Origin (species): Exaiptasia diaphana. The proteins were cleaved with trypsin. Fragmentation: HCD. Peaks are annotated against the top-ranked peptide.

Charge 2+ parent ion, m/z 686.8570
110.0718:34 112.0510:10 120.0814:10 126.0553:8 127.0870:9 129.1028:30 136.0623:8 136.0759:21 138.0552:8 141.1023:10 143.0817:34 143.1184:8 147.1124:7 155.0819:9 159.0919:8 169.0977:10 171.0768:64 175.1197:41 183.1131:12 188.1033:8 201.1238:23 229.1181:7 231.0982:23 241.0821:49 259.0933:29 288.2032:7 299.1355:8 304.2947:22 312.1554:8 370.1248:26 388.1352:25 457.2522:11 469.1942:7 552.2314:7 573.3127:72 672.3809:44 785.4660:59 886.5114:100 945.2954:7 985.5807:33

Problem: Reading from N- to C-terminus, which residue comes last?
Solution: Arginine [R].

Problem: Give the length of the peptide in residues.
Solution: Length: 12 residues.

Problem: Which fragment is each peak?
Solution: 886.5114 y8+; 573.3127 y5+; 785.4660 y7+; 241.0821 b2-H2O+; 672.3809 y6+; 175.1197 y1+; 985.5807 y9+; 259.0933 b2+; 370.1248 b3-H2O+; 388.1352 b3+; 231.0982 a2+; 201.1238 VT internal; 183.1131 VT-H2O internal; 469.1942 b4-H2O+; 288.2032 y2+; 229.1181 EV internal

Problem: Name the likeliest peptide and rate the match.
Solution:
- EEEVTLVGNNLR (confidence 99%)

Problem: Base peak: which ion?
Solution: Peak m/z 886.5114 -> y8+: the last 8 residues (TLVGNNLR), charge 1+.

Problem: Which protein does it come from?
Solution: Tropomyosin (A0A913Y901), residues 152 to 163.

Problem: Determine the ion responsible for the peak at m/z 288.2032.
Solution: The peak at m/z 288.2032 is y2+: the last 2 residues (LR), charge 1+.

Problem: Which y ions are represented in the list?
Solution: y1, y2, y5, y6, y7, y8 and y9.